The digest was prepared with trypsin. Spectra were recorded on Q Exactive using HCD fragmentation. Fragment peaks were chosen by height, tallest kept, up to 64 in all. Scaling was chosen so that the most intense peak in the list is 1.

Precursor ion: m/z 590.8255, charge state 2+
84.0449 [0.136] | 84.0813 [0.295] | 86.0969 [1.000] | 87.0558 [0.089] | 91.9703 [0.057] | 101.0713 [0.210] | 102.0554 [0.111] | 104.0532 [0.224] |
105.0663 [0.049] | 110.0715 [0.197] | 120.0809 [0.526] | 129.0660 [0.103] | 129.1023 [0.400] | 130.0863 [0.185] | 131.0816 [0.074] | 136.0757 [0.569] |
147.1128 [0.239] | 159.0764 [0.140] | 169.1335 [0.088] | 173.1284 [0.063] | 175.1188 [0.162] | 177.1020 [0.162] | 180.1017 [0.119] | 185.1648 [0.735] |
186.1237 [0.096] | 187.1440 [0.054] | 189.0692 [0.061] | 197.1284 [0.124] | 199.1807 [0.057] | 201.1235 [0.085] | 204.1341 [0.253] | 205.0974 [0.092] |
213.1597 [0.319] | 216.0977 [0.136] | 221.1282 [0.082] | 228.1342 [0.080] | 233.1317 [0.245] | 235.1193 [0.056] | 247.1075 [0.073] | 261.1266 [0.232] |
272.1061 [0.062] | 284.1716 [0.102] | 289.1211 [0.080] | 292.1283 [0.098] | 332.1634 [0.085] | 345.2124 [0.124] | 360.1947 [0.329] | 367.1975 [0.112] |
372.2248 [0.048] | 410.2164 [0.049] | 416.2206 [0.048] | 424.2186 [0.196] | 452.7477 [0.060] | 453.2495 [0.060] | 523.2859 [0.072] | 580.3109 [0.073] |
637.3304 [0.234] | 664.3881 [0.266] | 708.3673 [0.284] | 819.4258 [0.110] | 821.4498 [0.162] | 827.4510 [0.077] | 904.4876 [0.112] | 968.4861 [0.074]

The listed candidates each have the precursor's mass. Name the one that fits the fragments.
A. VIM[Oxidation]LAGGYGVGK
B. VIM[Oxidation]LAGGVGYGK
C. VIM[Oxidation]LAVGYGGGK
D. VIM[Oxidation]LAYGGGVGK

Choice B, VIM[Oxidation]LAGGVGYGK. Tally of matched b and y ions: 10 for A, 12 for B, 8 for C and 8 for D.

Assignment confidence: confident, 99%
Peaks accounted for:
147.1128 → y1
204.1341 → y2
367.1975 → y3
424.2186 → y4
523.2859 → y5
580.3109 → y6
637.3304 → y7
708.3673 → y8
821.4498 → y9
968.4861 → y10
213.1597 → b2
360.1947 → b3
129.1023 → y1-H2O
130.0863 → y1-NH3
186.1237 → y2-H2O
904.4876 → y10-CH4SO
185.1648 → a2
101.0713 → AG-CO internal
129.0660 → AG internal
233.1317 → IM[Oxidation]-CO internal
261.1266 → IM[Oxidation] internal
332.1634 → M[Oxidation]LA internal
84.0813 → immonium K-NH3
86.0969 → immonium L/I
104.0532 → immonium M
136.0757 → immonium Y